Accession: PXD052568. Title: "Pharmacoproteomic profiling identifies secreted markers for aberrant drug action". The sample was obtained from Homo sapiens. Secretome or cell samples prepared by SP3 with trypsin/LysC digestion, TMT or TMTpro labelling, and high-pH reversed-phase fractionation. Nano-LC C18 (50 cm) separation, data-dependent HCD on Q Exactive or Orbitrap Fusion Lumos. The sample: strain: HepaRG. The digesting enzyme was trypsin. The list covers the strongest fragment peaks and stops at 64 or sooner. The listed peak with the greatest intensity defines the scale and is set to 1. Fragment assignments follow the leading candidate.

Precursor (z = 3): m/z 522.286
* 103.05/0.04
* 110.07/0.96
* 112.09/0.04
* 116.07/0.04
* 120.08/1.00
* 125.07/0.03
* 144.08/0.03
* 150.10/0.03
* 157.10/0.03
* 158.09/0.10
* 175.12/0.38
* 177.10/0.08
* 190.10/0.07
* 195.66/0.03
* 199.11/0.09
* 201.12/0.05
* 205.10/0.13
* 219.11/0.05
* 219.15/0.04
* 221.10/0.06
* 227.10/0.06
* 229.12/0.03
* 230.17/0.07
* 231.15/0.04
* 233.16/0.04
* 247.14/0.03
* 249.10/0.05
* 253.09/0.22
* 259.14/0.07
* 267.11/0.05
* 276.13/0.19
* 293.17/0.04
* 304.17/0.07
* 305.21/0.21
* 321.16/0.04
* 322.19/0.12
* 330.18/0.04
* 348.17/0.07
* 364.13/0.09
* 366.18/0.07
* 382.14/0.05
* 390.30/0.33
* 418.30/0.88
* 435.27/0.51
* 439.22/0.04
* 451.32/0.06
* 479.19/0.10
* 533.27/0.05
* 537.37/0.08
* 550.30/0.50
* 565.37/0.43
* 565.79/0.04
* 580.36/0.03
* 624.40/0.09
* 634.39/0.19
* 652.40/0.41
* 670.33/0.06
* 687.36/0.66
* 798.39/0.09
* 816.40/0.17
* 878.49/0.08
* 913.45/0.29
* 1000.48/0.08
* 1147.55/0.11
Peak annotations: y1 (175.12), y2 (322.19), y3 (435.27), y4 (550.30), y5 (687.36), y6 (816.40), y7 (913.45), y8 (1000.48), y9 (1147.55), b1 (418.30), b2 (565.37), b3 (652.40), b5 (878.49), b7++ (565.79), y1-NH3 (158.09), y4-NH3 (533.27), y5-NH3 (670.33), y6-H2O (798.39), b3-H2O (634.39), a1 (390.30), a2 (537.37), a3 (624.40), int. PE-CO (199.11), int. DI-CO (201.12), int. PE (227.10), int. DI (229.12), int. EH-H2O (249.10), int. HD (253.09), int. EH (267.11), int. EHD-H2O (364.13), int. HDI (366.18), int. EHD (382.14), int. PEHD (479.19), imm(H) (110.07), imm(R-NH3) (112.09), imm(F) (120.08), intact tag (305.21)
Rank 1: [TMTpro]-IFSPEHDIFR
Reliability: very high
Theoretical neutral mass: 1563.8370 Da | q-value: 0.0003 | Organism: Homo sapiens